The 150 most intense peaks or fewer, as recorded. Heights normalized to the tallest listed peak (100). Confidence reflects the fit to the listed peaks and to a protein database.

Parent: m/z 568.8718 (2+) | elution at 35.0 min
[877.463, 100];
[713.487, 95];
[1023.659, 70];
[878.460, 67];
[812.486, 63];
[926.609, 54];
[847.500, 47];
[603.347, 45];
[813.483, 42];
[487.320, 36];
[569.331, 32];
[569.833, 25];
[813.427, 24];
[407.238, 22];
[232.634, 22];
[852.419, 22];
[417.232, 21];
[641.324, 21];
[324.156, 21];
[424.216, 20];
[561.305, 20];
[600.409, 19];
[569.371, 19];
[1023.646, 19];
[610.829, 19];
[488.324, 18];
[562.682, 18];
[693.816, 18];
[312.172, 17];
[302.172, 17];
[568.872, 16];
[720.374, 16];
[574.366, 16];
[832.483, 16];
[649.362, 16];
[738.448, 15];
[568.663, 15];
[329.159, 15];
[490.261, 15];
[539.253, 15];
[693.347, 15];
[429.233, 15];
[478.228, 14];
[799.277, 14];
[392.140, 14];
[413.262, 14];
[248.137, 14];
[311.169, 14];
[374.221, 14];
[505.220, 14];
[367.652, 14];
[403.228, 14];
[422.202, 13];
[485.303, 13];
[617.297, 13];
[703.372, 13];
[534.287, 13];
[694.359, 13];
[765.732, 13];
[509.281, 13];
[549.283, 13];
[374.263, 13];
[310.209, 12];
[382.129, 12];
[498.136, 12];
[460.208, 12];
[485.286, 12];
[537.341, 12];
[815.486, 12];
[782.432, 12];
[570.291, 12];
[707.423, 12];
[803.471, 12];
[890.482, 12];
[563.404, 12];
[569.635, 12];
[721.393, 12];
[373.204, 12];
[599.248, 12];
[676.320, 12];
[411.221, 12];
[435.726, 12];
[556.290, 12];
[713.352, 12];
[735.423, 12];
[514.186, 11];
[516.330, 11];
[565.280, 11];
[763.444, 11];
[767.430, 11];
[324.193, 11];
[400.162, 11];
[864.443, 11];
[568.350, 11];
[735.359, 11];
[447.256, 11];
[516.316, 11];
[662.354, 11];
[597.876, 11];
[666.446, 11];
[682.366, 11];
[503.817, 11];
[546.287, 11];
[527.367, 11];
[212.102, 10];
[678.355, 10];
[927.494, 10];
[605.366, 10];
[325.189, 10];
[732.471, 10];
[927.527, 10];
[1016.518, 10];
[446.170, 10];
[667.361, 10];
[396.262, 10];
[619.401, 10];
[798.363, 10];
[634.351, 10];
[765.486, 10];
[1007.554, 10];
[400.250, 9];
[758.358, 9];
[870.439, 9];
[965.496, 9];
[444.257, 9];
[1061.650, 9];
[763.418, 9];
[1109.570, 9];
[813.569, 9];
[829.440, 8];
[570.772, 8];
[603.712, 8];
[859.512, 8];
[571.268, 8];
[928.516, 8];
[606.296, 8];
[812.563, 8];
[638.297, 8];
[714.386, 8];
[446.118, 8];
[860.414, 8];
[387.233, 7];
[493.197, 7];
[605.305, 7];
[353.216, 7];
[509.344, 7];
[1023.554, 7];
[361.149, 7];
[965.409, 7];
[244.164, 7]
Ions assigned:
m/z 487.320: y4
m/z 600.409: y5
m/z 713.487: y6
m/z 812.563: y7
m/z 926.609: y8
m/z 1023.659: y9
m/z 325.189: b3
m/z 537.341: b5
m/z 503.817: y9-NH3(2+)
m/z 732.471: b7-NH3
m/z 509.344: a5
m/z 568.872: parent(2+)
m/z 488.324: y4+i
m/z 569.371: parent(2+)+i
Possible peptides: {"LPNVLIVQLK": "confident"}
Calculated mass: 1135.7329 Da
Bonds covered: 6 of 9
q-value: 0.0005
Observed mass: 1135.729 Da

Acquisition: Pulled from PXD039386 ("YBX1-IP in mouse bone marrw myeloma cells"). The material is from Mus musculus. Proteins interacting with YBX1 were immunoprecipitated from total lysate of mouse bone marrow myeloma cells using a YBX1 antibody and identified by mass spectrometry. Recorded for this sample: material: bone marrow myeloma cells; treatment: immunoprecipitation with anti-YBX1 antibody; extract: YBX1 immunoprecipitate, in-gel trypsin digest. Proteins were digested with trypsin. Acquired on Q Exactive HF with CID.